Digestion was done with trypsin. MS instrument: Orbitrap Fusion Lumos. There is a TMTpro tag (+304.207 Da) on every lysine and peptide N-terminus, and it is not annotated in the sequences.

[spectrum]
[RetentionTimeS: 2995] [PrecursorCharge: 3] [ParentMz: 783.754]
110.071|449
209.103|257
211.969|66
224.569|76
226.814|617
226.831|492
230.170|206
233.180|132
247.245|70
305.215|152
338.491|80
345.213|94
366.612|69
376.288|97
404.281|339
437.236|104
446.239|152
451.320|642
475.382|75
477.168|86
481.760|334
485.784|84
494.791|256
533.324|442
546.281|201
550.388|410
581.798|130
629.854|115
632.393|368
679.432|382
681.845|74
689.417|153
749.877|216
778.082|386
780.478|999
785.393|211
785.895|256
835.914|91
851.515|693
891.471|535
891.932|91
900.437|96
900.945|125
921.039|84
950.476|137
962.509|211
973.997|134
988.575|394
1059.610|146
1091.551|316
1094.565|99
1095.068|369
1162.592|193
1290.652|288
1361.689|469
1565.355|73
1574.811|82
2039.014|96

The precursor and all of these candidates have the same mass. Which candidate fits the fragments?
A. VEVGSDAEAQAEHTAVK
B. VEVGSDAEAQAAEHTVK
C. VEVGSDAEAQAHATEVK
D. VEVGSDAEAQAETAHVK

Candidate C: VEVGSDAEAQAHATEVK. In terms of matched b and y ions, the counts are 17 for A, 17 for B, 23 for C and 17 for D.

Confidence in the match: confident
Matched peaks: 110.07: imm H; 209.10: internal AH; 305.22: intact tag; 376.29: a1; 404.28: b1; 451.32: y1; 485.78: y6-H2O^2; 494.79: y6^2; 533.32: b2; 550.39: y2; 629.85: y9^2; 632.39: b3; 679.43: y3; 689.42: b4; 749.88: b12^2; 778.08: p-NH3^3; 780.48: y4; 785.39: b13^2; 785.90: b13^2 M+1; 835.91: b14^2; 851.52: y5; 891.47: b6; 891.93: b15-NH3^2; 900.44: b15^2; 900.95: b15^2 M+1; 962.51: b7; 988.58: y6; 1059.61: y7; 1091.55: b8; 1162.59: b9; 1290.65: b10; 1361.69: b11